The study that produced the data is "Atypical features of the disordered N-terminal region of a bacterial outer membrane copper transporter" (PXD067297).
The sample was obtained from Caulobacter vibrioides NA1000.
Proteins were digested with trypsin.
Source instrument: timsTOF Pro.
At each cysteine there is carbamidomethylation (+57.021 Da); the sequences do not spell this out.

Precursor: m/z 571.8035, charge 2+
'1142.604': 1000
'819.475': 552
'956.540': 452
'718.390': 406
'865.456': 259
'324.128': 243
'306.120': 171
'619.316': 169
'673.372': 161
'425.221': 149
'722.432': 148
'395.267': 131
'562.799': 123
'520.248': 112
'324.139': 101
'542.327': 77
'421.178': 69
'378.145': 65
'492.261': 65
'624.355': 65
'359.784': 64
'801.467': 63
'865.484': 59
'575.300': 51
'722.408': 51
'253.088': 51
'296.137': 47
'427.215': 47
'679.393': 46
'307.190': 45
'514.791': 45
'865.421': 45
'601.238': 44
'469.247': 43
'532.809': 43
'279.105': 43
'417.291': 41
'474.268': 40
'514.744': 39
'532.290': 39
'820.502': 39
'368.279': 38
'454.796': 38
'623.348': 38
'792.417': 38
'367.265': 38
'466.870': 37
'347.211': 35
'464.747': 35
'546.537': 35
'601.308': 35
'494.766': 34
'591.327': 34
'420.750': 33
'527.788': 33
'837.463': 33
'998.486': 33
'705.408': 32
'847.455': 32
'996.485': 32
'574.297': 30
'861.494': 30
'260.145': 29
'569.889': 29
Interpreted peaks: 425.221 is y3, 623.348 is y5, 722.432 is y6, 819.475 is y7, 956.540 is y8, 324.128 is b3, 421.178 is b4, 520.248 is b5, 619.316 is b6, 718.390 is b7, 865.456 is b8, 996.485 is b9, 705.408 is y6-NH3, 306.120 is b3-H2O, 601.308 is b6-H2O, 847.455 is b8-H2O, 296.137 is a3, 562.799 is parent-H2O²⁺, 542.327 is internal PVVVF, 673.372 is internal PVVVFM
Plausible peptides:
1. ADHPVVVFMK | 0.99
PTMs: none; Formula: C53H83N13O13S; Explained intensity: 53%; Backbone bonds with an ion: 8 of 9; Protein match: Glutaredoxin (CCNA_02591, A0A0H3CA63); Protein positions: 18-27; Cleavage: one end was not made by the enzyme; Order not fixed by the main ion series: A1-D2